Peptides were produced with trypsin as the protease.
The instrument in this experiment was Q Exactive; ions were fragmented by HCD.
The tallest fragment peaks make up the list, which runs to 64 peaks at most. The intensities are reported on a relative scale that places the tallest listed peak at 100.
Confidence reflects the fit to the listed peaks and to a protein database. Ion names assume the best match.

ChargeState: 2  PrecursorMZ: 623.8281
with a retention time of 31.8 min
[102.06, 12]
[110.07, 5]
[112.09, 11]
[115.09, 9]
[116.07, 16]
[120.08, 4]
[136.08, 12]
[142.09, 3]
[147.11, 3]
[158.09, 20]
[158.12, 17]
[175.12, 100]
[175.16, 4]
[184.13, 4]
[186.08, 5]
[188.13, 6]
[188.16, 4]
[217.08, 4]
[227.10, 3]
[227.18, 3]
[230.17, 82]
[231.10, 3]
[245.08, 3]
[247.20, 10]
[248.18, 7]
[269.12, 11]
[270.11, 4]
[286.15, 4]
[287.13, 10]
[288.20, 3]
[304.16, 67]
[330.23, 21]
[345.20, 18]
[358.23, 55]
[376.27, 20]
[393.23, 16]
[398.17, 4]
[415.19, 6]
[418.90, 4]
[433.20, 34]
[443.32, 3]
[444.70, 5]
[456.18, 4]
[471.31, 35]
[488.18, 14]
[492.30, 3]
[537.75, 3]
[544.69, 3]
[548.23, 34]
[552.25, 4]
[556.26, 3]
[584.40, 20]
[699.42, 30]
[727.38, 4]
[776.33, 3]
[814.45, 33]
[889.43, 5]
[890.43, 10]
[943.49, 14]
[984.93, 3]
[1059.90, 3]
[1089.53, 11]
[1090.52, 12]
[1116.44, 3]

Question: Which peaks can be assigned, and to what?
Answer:
mz,ion
102.06,immonium E
112.09,immonium R-NH3
158.09,y1-NH3
175.12,y1
217.08,internal-DE-CO
227.18,internal-LL
230.17,whole tag
245.08,internal-DE
286.15,y2-H2O
287.13,y2-NH3
304.16,y2
330.23,a1
358.23,b1
415.19,y3-H2O
433.20,y3
443.32,a2
471.31,b2
548.23,y4
584.40,b3
699.42,b4
814.45,b5
889.43,y7
943.49,b6

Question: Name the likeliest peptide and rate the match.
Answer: (tmt)-QLLDDEER
Confidence: 99%
Not ruled out: none

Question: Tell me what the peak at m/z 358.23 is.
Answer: The peak at m/z 358.23 is the ion b1, which here means the first residue (Q), charge 1+.